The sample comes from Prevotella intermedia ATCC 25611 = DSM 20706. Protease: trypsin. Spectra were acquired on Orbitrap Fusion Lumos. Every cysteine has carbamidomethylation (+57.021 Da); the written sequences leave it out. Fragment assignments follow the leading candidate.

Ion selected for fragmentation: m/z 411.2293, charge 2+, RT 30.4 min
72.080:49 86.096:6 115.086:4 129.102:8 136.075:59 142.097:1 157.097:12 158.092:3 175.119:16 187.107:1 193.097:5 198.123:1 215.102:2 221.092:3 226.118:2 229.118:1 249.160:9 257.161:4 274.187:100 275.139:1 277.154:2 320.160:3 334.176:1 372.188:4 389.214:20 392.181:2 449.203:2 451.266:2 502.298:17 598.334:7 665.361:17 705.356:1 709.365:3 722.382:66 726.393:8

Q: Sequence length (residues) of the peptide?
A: Residues: 7.

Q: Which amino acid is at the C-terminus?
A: R, that is, arginine.

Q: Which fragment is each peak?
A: y_1 +R = 175.12, y_2 +V = 274.19, y_3 +D = 389.21, y_4 +I = 502.30, y_5 +Y = 665.36, y_6 +G = 722.38, b_2 +VG = 157.10, b_3 +Y = 320.16, y_1-NH3 = 158.09, y_2-NH3 = 257.16, y_3-NH3 = 372.19, y_6-NH3 = 705.36, a_2 = 129.10, internal DV-CO = 187.11, internal GY-CO = 193.10, internal DV = 215.10, internal GY = 221.09, internal ID = 229.12, internal YI-CO = 249.16, internal YI = 277.15, internal GYI = 334.18, internal YID = 392.18, internal GYID = 449.20, imm. V = 72.08, imm. L/I = 86.10, imm. Y = 136.08

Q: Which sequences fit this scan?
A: VGYIDVR
Estimated confidence: 99%

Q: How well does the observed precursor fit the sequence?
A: Computed m/z 411.2294, giving -0.3 ppm error.